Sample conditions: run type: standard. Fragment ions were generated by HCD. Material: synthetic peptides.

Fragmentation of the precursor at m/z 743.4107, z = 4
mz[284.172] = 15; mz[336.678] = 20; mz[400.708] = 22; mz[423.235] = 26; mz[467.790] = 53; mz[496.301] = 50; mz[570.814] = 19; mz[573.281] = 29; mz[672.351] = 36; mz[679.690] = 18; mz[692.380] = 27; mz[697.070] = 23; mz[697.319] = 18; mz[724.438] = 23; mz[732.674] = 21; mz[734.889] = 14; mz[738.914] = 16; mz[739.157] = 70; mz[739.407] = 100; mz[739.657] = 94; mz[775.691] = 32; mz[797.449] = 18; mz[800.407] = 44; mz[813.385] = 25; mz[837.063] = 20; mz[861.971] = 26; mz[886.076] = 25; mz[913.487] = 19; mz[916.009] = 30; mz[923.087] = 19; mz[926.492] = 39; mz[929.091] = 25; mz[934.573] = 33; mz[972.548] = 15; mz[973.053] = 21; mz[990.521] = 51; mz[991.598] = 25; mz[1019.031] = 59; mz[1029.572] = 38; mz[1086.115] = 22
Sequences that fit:
1. RGMEVVQLNLSRPIEEQGPLDVIIHK | 0.99
Molecular formula: C130H220N38O39S
Calculated monoisotopic mass: 2969.6121 Da
Precursor mass error: +0.5 ppm
Precursor neutral mass: 2969.614 Da
Identified fragments: 284.172 is y2, 724.438 is y6, 934.573 is y8, 467.790 is y8(2+), 991.598 is y9, 496.301 is y9(2+), 916.009 is y16(2+), 972.548 is y17(2+), 1029.572 is y18(2+), 1086.115 is y19(2+), 573.281 is b5, 672.351 is b6, 336.678 is b6(2+), 800.407 is b7, 400.708 is b7(2+), 913.487 is b8, 570.814 is b10(2+), 692.380 is b12(2+), 797.449 is b14(2+), 861.971 is b15(2+), 926.492 is b16(2+), 990.521 is b17(2+), 1019.031 is b18(2+), 679.690 is b18(3+), 738.914 is parent-18(4+), 739.157 is parent-17(4+), 739.407 is parent-17(4+)+i, 739.657 is parent-17(4+)+2i, 973.053 is y17(2+)+i